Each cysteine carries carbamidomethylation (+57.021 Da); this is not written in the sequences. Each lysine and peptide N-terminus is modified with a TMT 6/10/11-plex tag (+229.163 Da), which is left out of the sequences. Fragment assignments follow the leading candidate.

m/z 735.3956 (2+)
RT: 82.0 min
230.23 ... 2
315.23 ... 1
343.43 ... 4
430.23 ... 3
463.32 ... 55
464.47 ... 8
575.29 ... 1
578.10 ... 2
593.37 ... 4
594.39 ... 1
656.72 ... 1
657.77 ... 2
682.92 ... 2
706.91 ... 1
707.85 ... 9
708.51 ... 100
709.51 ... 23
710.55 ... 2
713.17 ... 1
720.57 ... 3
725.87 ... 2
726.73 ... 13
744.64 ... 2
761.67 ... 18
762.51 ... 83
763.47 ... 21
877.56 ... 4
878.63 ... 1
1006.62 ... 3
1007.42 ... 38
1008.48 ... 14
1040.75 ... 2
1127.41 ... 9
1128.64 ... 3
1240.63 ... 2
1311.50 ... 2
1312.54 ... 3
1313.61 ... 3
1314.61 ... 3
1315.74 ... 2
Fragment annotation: y2+ at 463.32, y5+ at 762.51, y6+ at 877.56, y8+ at 1127.41, b1+ at 343.43, b2+ at 430.23, b3+ at 593.37, b4+ at 708.51, b7+ at 1007.42, a1+ at 315.23, parent-H2O++ at 726.73, y2+ 13C at 464.47, b3+ 13C at 594.39, b4+ 13C at 709.51, y5+ 13C at 763.47, y6+ 13C at 878.63, b7+ 13C at 1008.48
Best candidate: LSYDPSN[Deamidated]SK (0.99)
Chemical formula: C59[13C]8H106N12[15N]2O22 | Calculated monoisotopic mass: 1468.7815 Da | Bonds covered: 5 of 8 | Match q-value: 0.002 | Protein match: Carbonic anhydrase (cahz, A0A671VMP8)

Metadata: Taxon: Sparus aurata. Digested with trypsin. Fragmentation = CID. Expect fragment mass errors of up to 0.5 m/z.